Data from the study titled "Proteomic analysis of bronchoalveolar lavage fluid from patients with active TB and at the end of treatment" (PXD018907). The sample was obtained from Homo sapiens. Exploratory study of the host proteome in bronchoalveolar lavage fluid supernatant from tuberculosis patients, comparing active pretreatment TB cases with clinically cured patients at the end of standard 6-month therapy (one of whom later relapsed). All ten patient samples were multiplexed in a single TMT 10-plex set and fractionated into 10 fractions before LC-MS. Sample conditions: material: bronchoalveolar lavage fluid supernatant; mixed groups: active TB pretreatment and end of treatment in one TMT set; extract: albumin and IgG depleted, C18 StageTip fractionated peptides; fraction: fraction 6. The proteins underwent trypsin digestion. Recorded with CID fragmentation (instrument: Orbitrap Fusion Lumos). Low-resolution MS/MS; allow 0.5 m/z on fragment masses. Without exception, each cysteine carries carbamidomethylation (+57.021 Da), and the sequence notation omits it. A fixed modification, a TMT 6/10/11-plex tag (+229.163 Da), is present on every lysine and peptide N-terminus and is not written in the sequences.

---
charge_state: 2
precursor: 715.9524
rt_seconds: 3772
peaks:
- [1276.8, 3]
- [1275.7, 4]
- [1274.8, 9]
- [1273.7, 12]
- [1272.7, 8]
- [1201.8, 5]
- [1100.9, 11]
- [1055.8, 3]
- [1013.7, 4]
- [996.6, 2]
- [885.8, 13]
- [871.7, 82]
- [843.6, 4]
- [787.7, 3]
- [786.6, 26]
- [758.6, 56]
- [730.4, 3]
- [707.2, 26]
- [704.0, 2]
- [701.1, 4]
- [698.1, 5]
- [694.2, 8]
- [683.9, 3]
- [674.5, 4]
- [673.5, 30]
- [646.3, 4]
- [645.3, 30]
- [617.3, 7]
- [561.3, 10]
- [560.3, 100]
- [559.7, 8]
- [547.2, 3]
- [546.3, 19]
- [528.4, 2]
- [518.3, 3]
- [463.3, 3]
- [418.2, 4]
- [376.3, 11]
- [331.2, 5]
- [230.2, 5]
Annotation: 376.3 y1, 463.3 y2, 560.3 y3, 673.5 y4, 786.6 y5, 885.8 y6, 1013.7 y7, 1100.9 y8, 331.2 b1, 418.2 b2, 546.3 b3, 645.3 b4, 758.6 b5, 871.7 b6, 1055.8 b8, 996.6 y7-NH3, 528.4 b3-H2O, 518.3 a3, 617.3 a4, 730.4 a5, 843.6 a6, 707.2 parent-H2O++, 547.2 b3 13C, 561.3 y3 13C, 646.3 b4 13C, 674.5 y4 13C, 787.7 y5 13C
Proposed sequence: TSQVLLPSK [99%]
Elemental formula: C59[13C]8H117N13[15N]2O18
Theoretical neutral mass: 1429.8910 Da
Share of listed intensity explained: 86%
Cleavages seen: 8 of 8
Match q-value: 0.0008
Precursor neutral mass: 1429.890 Da
Peptide ends: one end was not made by the enzyme
Order not shown by the fragments: none